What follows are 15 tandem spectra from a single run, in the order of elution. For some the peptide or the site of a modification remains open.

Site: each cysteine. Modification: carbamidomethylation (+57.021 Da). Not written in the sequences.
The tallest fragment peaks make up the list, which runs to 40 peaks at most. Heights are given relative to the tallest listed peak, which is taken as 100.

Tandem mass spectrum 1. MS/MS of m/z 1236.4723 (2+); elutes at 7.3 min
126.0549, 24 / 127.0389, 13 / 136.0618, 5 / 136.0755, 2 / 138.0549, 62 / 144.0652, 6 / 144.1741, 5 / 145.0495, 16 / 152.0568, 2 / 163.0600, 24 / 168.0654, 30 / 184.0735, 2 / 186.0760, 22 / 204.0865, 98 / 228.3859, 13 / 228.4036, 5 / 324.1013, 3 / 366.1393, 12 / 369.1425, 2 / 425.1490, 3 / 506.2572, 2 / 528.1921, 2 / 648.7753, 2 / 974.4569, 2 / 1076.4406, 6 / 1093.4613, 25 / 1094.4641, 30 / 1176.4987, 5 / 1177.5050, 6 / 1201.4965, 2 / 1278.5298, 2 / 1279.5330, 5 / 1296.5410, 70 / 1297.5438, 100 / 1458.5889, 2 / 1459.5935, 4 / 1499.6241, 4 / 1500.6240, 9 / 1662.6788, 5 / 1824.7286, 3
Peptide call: YCTYSN[+1378.4757]GTK, highly likely, 90%
Chemical formula: C98H154N14O57S
Annotation:
immonium Y	136.0755
HexNAc fragment	138.0549
HexNAc fragment	144.0652
HexNAc-2H2O	168.0654
HexNAc-H2O	186.0760
HexNAc	204.0865
b2	324.1013
HexHexNAc	366.1393
b3	425.1490
y5	506.2572
Hex2HexNAc	528.1921
Y1++	648.7753
Y0	1093.4613
Y0 iso1	1094.4641
Y1	1296.5410
Y1 iso1	1297.5438
Y2	1499.6241

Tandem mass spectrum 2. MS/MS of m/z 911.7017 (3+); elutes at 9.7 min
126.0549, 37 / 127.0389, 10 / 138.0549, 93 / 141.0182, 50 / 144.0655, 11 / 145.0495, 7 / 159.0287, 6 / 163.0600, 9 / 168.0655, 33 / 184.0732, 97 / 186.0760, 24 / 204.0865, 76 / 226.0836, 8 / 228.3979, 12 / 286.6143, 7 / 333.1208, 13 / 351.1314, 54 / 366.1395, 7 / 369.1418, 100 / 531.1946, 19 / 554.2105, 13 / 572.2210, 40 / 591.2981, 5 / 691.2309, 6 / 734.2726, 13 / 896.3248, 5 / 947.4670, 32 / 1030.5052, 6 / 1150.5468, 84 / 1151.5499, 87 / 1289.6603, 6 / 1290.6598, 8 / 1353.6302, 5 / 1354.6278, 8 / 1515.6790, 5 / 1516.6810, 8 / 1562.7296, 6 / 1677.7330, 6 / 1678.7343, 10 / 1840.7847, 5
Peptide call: no confident match

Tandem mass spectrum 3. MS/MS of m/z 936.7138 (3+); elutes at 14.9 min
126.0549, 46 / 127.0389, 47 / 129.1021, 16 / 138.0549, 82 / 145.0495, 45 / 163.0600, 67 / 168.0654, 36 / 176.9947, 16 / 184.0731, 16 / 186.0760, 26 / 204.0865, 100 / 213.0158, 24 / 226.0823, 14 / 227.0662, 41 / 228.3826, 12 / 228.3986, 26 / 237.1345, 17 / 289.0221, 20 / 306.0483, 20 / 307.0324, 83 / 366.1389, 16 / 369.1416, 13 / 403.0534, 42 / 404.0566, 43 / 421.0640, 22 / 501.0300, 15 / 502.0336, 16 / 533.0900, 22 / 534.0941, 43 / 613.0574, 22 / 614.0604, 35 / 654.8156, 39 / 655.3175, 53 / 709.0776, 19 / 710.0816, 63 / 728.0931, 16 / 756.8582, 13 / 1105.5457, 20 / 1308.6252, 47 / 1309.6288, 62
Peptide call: none found

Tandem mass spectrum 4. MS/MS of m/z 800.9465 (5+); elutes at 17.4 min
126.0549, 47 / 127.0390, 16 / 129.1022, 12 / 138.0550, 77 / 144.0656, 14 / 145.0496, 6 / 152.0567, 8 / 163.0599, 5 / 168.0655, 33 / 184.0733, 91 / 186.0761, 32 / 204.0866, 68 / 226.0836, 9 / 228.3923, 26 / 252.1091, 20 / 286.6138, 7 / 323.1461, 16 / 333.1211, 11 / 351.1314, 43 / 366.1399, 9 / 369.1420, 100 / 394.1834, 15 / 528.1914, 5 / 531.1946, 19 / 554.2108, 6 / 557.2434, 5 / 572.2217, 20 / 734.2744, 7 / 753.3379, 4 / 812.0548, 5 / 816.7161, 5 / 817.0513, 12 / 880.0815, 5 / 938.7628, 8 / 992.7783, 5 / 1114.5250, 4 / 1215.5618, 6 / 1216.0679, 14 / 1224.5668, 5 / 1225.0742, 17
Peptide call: unassigned

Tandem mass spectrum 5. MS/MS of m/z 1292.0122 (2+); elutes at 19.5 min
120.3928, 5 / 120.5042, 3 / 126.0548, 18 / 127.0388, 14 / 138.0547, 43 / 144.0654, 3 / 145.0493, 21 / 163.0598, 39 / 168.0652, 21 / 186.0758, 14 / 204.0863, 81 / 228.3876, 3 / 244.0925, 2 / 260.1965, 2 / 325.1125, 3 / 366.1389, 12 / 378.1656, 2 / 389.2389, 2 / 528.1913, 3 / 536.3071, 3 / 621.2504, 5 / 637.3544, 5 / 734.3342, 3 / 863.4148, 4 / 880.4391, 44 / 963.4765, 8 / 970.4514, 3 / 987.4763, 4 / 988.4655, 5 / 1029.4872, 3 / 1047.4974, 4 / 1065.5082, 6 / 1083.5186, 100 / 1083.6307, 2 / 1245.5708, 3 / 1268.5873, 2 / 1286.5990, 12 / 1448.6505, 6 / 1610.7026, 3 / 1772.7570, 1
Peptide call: N[+1702.5813]ETFEIK, highly likely, 90%
Chemical formula: C103H167N11O64
Annotation:
HexNAc fragment	138.0547
HexNAc fragment	144.0654
HexNAc-2H2O	168.0652
HexNAc-H2O	186.0758
HexNAc	204.0863
b2	244.0925
y2	260.1965
HexHexNAc	366.1389
internal ETF	378.1656
y3	389.2389
Hex2HexNAc	528.1913
y4	536.3071
b5	621.2504
y5	637.3544
b6	734.3342
Y0	880.4391
Y1	1083.5186
Y2	1286.5990
Y3	1448.6505
Y4	1610.7026
Y5	1772.7570

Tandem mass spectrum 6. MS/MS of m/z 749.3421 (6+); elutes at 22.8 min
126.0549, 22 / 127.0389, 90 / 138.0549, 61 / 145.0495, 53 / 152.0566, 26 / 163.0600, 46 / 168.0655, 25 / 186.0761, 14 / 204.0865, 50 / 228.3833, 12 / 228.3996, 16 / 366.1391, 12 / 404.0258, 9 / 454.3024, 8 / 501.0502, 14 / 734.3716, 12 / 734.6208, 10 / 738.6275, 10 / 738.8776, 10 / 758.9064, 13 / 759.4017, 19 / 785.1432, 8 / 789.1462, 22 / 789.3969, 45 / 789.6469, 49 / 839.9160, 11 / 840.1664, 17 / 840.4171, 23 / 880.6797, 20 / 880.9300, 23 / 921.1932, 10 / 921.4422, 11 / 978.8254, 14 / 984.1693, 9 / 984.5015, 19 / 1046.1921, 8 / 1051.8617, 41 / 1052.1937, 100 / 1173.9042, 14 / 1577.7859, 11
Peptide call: unknown

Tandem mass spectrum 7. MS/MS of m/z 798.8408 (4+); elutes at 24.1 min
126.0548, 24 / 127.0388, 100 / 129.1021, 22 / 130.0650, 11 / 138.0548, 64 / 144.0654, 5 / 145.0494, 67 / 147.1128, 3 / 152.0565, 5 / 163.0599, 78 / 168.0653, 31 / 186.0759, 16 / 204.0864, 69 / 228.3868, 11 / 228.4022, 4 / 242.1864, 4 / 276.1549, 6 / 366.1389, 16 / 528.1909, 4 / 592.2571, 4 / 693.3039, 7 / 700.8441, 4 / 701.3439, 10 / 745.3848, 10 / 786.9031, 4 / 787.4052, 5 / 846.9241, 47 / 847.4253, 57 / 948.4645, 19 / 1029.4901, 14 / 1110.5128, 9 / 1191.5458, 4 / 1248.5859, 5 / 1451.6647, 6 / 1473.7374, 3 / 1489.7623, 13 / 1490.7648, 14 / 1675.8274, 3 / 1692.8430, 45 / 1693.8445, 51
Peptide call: IKGWVN[+1702.5813]VTSNDEK, highly likely, 90%
Chemical formula: C129H210N20O72
Annotation:
y1-H2O	129.1021
HexNAc fragment	138.0548
HexNAc fragment	144.0654
y1	147.1128
HexNAc-2H2O	168.0653
HexNAc-H2O	186.0759
HexNAc	204.0864
b2	242.1864
y2	276.1549
HexHexNAc	366.1389
Hex2HexNAc	528.1909
y5	592.2571
y6	693.3039
Y0++	745.3848
Y1++	846.9241
Y1++ iso1	847.4253
Y2++	948.4645
Y3++	1029.4901
Y4++	1110.5128
y11	1248.5859
Y0	1489.7623
Y0 iso1	1490.7648
Y1	1692.8430
Y1 iso1	1693.8445

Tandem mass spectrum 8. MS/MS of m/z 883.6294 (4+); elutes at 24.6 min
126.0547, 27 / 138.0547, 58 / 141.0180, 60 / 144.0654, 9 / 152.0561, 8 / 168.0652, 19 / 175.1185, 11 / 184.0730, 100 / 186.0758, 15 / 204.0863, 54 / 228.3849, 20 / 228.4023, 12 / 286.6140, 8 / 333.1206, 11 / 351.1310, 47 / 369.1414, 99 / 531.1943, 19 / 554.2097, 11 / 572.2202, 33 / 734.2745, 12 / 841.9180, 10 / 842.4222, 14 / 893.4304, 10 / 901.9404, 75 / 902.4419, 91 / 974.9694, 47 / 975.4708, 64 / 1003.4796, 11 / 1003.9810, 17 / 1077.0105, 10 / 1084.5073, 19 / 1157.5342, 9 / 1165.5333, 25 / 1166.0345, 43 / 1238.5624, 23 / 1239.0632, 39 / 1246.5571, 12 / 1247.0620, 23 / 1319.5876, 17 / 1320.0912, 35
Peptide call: not identified

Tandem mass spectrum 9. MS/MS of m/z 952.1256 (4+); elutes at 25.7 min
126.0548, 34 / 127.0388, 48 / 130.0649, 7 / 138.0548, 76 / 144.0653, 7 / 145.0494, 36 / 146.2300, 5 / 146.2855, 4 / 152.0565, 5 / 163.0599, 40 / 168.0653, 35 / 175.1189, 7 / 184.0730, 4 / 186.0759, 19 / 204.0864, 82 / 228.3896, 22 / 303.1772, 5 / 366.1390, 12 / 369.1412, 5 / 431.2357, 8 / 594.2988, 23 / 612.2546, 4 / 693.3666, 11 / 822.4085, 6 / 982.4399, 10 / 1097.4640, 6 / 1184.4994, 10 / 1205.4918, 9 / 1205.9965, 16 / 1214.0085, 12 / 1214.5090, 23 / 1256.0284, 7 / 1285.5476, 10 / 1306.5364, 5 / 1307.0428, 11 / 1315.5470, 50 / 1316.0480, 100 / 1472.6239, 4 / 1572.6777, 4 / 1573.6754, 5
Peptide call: VCTNHN[+1378.4757]ETWTSDCEVYQQR, highly likely, 90%
Chemical formula: C151H233N33O77S2
Annotation:
HexNAc fragment	138.0548
HexNAc fragment	144.0653
HexNAc-2H2O	168.0653
y1	175.1189
HexNAc-H2O	186.0759
HexNAc	204.0864
y2	303.1772
HexHexNAc	366.1390
y3	431.2357
y4	594.2988
b5	612.2546
y5	693.3666
y6	822.4085
y7	982.4399
y8	1097.4640
y9	1184.4994
Y0++	1214.0085
Y0++ iso1	1214.5090
y10	1285.5476
Y1++	1315.5470
Y1++ iso1	1316.0480
y12	1572.6777
y12 iso1	1573.6754

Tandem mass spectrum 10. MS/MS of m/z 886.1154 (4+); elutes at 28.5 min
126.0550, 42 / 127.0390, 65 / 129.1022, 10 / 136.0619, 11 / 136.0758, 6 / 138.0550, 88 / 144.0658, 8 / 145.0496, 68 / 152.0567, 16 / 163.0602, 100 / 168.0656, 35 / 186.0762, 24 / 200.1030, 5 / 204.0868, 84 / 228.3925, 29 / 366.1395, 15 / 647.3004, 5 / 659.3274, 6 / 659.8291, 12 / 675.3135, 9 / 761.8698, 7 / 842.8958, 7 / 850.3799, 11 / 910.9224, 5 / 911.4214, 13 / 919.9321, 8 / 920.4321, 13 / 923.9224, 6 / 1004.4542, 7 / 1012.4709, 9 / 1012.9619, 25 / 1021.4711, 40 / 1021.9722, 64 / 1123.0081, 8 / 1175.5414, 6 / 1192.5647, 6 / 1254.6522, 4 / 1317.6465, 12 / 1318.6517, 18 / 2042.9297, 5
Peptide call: not identified

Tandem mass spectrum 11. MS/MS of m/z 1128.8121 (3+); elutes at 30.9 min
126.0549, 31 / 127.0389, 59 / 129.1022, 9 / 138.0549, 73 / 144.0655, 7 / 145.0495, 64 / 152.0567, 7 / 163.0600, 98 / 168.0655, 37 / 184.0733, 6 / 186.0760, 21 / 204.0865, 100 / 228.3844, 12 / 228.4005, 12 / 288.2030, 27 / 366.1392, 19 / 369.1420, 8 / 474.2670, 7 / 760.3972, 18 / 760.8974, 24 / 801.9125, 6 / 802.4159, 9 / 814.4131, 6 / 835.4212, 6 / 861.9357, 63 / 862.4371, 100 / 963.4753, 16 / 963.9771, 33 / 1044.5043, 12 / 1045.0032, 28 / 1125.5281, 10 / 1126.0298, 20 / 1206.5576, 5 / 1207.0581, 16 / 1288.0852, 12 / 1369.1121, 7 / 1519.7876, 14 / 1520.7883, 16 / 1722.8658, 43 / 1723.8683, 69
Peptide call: no peptide assigned

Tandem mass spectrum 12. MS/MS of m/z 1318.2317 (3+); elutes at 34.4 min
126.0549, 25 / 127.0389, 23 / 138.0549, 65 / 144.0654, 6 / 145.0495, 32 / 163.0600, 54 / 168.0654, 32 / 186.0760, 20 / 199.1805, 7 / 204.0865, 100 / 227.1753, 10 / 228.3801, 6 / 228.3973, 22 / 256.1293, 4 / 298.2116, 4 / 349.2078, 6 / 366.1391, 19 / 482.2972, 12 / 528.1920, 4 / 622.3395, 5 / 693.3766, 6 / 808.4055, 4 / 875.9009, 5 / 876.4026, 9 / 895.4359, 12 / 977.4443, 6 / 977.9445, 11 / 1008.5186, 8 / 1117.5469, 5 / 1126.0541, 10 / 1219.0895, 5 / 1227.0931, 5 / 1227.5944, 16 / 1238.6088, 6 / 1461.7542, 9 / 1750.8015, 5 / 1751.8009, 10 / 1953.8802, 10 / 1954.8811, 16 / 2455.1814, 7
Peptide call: unidentified

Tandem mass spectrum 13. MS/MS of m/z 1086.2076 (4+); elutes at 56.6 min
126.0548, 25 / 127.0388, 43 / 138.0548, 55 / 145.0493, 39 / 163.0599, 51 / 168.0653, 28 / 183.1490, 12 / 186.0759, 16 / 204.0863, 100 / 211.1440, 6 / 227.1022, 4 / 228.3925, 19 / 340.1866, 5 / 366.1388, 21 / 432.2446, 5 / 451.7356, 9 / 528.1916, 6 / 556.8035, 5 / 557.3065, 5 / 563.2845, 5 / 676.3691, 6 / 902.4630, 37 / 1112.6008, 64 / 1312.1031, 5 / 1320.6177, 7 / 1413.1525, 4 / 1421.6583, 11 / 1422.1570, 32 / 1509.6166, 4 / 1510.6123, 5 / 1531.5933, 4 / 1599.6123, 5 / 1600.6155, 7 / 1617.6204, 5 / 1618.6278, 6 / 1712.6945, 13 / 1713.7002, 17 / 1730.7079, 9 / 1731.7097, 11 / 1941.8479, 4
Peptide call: no reliable match

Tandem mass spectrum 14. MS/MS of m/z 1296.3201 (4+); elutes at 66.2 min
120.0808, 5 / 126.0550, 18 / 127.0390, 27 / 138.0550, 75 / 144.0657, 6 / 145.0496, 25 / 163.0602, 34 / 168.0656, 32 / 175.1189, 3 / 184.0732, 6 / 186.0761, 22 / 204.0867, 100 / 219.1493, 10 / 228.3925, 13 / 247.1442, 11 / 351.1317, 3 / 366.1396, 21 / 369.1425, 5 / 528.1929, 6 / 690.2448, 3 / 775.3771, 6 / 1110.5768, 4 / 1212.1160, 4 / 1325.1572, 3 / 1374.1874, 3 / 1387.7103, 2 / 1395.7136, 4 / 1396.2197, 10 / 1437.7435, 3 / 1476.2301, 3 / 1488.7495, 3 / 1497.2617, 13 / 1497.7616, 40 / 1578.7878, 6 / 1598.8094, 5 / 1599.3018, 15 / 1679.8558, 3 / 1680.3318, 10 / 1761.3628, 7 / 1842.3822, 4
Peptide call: unknown

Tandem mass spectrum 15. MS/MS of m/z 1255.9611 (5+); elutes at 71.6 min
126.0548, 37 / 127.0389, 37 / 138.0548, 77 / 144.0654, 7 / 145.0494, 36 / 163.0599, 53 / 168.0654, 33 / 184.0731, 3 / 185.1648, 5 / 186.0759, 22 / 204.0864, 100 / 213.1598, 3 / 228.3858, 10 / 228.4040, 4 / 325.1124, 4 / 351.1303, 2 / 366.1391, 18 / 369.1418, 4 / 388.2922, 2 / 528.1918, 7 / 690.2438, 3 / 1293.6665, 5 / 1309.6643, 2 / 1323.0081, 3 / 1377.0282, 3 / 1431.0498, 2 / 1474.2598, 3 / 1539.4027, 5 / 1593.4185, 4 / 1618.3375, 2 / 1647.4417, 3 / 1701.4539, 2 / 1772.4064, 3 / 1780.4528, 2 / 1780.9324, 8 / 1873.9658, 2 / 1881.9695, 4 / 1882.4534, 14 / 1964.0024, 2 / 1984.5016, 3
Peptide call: not identified

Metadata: Species listed for the study: Spodoptera frugiperda and Trichoplusia ni. Qualitative glycoproteomic survey of the native N-glycoproteome of insect cell lines used for recombinant protein production, looking for non-human glycan features such as phosphorylcholine and glucuronic acid. Whole-cell tryptic digests were enriched for glycopeptides by ion-pairing HILIC, and individual fractions were analysed by LC-MS/MS. These runs are fractions of a single pooled Sf9 sample. Experimental condition: strain: Sf9; material: whole cell lysate; medium: IPL-41 medium without additives; time: 4 days; extract: tryptic glycopeptides, IP-HILIC enriched; fraction: IP-HILIC fraction 37. Peptides were generated by digestion with trypsin. Analysis was carried out on Orbitrap Exploris 480.